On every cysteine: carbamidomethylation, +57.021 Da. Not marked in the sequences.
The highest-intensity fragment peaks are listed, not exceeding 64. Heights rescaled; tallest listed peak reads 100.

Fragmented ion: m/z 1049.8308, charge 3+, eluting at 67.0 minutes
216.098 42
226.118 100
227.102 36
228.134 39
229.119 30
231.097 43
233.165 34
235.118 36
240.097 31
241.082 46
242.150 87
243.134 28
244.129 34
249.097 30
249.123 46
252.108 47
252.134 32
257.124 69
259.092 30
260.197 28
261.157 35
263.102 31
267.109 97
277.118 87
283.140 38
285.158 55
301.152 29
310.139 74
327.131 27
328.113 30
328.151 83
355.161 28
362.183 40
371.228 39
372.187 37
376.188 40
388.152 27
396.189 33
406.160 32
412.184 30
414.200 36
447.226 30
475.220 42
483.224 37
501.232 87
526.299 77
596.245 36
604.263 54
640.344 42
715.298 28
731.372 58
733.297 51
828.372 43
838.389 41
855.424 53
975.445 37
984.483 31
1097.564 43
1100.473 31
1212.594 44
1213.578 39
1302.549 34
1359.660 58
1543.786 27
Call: DKGAEPTEFEESVGQALFDLENTNHELK
Reliability: firm
Modified residues: none | Chemical formula: C136H207N35O51 | Mass error: +0.8 ppm | Cleavages seen: 16 of 27 | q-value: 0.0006 | Precursor neutral mass: 3146.471 Da | Residues the ladder does not order: D1-K2, P6-E8, E10-Q15, N22-T23, H25-E26, L27-K28
Peak labels: {"b2-H2O": 226.12, "b2-NH3": 227.10, "b2": 244.13, "int. GQA": 257.12, "y2": 260.20, "b3-H2O": 283.14, "int. VGQ": 285.16, "b3": 301.15, "int. EPT-H2O": 310.14, "int. EPT": 328.15, "b4-NH3": 355.16, "y3-H2O": 371.23, "b4": 372.19, "int. LFD": 376.19, "int. EFE-H2O": 388.15, "int. EFE": 406.16, "int. ALFD": 447.23, "int. PTEF": 475.22, "b5-H2O": 483.22, "b5": 501.23, "y4": 526.30, "int. PTEFE": 604.26, "y5": 640.34, "b8": 828.37, "b16^2": 838.39, "y7": 855.42, "b9": 975.45, "y8": 984.48, "y9": 1097.56, "y10": 1212.59, "b12-H2O": 1302.55, "y11": 1359.66, "y13": 1543.79}

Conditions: Digestion of the proteins employed trypsin. The fragments were produced by HCD.